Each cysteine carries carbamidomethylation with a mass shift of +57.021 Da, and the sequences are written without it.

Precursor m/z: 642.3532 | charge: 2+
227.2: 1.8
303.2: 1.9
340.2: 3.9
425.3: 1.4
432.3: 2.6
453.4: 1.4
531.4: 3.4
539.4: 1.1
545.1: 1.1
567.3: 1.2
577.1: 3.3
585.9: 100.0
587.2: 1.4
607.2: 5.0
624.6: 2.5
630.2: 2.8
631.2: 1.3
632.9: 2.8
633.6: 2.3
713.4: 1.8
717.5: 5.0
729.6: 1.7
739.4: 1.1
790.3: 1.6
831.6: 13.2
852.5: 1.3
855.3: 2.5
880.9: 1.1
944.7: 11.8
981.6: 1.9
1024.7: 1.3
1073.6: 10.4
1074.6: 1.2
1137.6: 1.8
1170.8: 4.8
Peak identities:
585.9 y10^2+
831.6 y7
944.7 y8
1073.6 y9
717.5 y6
1170.8 y10
340.2 b3
531.4 y5
577.1 y10-H2O^2+
432.3 y4
633.6 parent-H2O^2+
303.2 y3
981.6 b8
1137.6 b10
453.4 b4
852.5 b7
1074.6 y9 isotope
Rank 1: IPEINWVEGVK, confident
Elemental formula: C60H94N14O17
Theoretical neutral mass: 1282.6921 Da
Mass error: -0.2 ppm
Cleavages seen: 9 of 10
Residues whose order the peaks leave open: G9-V10

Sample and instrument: Taxonomy: Staphylococcus aureus subsp. aureus str. Newman. Sample details: strain: Newman; material: cells; medium: chemically defined medium without methionine; treatment: methionine addition after methionine deprivation; dose: 10 mM methionine. The protease here was trypsin. Expect fragment mass errors of up to 0.5 m/z.